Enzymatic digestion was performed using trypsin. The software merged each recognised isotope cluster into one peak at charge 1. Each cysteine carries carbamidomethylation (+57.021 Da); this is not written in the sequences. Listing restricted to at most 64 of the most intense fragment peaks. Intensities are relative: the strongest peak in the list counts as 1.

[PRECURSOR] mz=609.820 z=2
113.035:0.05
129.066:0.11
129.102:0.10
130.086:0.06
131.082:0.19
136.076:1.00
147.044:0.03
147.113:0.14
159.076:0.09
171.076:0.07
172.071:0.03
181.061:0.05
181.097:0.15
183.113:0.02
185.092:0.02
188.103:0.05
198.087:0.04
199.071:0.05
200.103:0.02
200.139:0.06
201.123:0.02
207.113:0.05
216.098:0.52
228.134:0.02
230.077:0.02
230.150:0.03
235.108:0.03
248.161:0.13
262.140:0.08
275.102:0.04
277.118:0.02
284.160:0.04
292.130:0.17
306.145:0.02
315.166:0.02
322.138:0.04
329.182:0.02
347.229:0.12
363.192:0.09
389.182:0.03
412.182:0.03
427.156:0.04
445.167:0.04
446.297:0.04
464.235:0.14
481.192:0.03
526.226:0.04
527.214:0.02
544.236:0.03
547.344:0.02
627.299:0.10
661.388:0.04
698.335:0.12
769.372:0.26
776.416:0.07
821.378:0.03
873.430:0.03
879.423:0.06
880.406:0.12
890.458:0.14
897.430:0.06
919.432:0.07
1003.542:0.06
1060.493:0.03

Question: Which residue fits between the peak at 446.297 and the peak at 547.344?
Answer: A difference of 101.047 is observed; it matches threonine (T), residue mass 101.048.

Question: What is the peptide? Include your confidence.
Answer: TNINDNTVVTK (0.99)

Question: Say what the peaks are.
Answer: [(129.102, "y1-H2O"), (130.086, "y1-NH3"), (147.113, "y1"), (188.103, "a2"), (198.087, "b2-H2O"), (199.071, "b2-NH3"), (216.098, "b2"), (230.150, "y2-H2O"), (248.161, "y2"), (315.166, "internal NTV"), (329.182, "b3"), (347.229, "y3"), (445.167, "internal NDNT"), (446.297, "y4"), (547.344, "y5"), (661.388, "y6"), (776.416, "y7"), (873.430, "y8-NH3"), (890.458, "y8"), (1003.542, "y9")]

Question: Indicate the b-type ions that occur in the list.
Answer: b2 and b3.